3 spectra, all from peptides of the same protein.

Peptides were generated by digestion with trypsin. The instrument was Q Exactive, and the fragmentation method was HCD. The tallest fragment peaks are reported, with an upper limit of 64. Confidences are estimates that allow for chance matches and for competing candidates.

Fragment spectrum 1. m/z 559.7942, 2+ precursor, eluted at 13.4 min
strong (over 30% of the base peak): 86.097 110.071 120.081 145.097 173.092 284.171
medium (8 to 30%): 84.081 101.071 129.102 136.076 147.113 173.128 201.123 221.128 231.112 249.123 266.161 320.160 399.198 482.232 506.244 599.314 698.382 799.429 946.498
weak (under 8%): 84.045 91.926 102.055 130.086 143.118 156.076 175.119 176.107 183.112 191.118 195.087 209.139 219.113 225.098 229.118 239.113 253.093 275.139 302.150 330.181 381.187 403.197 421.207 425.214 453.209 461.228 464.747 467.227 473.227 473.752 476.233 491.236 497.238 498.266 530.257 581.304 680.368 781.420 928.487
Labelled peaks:
- 147.113: y1
- 284.171: y2
- 399.198: y3
- 498.266: y4
- 599.314: y5
- 698.382: y6
- 799.429: y7
- 946.498: y8
- 473.752: y8 2+
- 173.092: b2
- 320.160: b3
- 421.207: b4
- 129.102: y1-H2O
- 130.086: y1-NH3
- 266.161: y2-H2O
- 381.187: y3-H2O
- 581.304: y5-H2O
- 680.368: y6-H2O
- 781.420: y7-H2O
- 928.487: y8-H2O
- 464.747: y8-H2O 2+
- 302.150: b3-H2O
- 403.197: b4-H2O
- 145.097: a2
- 173.128: internal-TV-CO
- 183.112: internal-TV-H2O
- 191.118: internal-AF-CO
- 201.123: internal-TV
- 219.113: internal-AF
- 221.128: internal-FT-CO
- 225.098: internal-DH-CO
- 231.112: internal-FT-H2O
- 249.123: internal-FT
- 253.093: internal-DH
- 453.209: internal-TVDH
- 84.081: immonium K-NH3
- 110.071: immonium H
- 120.081: immonium F
Candidate: TAFTVTVDHK (prob. 0.99)

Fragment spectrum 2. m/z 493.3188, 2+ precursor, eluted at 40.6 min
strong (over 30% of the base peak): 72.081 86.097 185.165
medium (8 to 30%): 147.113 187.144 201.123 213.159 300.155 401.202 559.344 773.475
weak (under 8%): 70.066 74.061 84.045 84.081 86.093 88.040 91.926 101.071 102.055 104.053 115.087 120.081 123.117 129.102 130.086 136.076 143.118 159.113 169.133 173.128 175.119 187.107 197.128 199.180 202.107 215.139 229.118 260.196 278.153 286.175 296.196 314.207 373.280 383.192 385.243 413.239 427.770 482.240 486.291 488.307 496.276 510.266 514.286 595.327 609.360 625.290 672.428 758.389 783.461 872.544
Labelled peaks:
- 147.113: y1
- 260.196: y2
- 373.280: y3
- 488.307: y4
- 559.344: y5
- 672.428: y6
- 773.475: y7
- 872.544: y8
- 213.159: b2
- 314.207: b3
- 129.102: y1-H2O
- 130.086: y1-NH3
- 427.770: y8-H2O 2+
- 296.196: b3-H2O
- 185.165: a2
- 173.128: internal-VT-CO
- 187.144: internal-TI-CO
- 197.128: internal-TI-H2O
- 201.123: internal-VT
- 215.139: internal-TI
- 229.118: internal-DL
- 286.175: internal-TIA
- 300.155: internal-IAD
- 385.243: internal-VTIA
- 401.202: internal-TIAD
- 413.239: internal-IADL
- 72.081: immonium V
- 74.061: immonium T
- 84.081: immonium K-NH3
- 86.097: immonium L/I
- 88.040: immonium D
Candidate: LVTIADLIK (prob. 0.99)

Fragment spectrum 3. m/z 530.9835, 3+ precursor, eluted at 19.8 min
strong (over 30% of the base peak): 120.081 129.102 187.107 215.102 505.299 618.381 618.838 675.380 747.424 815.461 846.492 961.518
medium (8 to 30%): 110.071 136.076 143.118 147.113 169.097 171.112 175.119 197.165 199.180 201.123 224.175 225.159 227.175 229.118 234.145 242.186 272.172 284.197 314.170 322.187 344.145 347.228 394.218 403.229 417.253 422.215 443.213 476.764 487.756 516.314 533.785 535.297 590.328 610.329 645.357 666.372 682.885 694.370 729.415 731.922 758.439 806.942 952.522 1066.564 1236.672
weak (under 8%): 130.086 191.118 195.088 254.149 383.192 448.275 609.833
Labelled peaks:
- 175.119: y1
- 403.229: y3
- 516.314: y4
- 645.357: y5
- 758.439: y6
- 815.461: y7
- 952.522: y8
- 476.764: y8 2+
- 1066.564: y10
- 533.785: y10 2+
- 590.328: y11 2+
- 1236.672: y12
- 618.838: y12 2+
- 675.380: y13 2+
- 731.922: y14 2+
- 242.186: b2
- 417.253: b9 2+
- 609.833: y12-H2O 2+
- 610.329: y12-NH3 2+
- 666.372: y13-H2O 2+
- 224.175: b2-H2O
- 225.159: b2-NH3
- 284.197: internal-LIG
- 110.071: immonium H
Candidate: KLIGLGGHGLEIVER (prob. 0.99)
Further peaks fit a co-eluting peptide: VDVEIGTLSK (2+, m/z 530.80): y1 147.113, b2 215.102, y2 234.145, b3 314.170, y3 347.228, b4 443.213, y4 448.275, y5 505.299, y6 618.381, y7 747.424, y8 846.492, y9 961.518

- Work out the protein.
  Riboflavin biosynthesis protein RibBA (ribBA, A3DBL8, Acetivibrio thermocellus).

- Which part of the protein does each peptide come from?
  TAFTVTVDHK (83-92), LVTIADLIK (188-196), KLIGLGGHGLEIVER (357-371).

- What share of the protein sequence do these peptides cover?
  Residues covered: 34; residues in the protein: 413; coverage: 8%.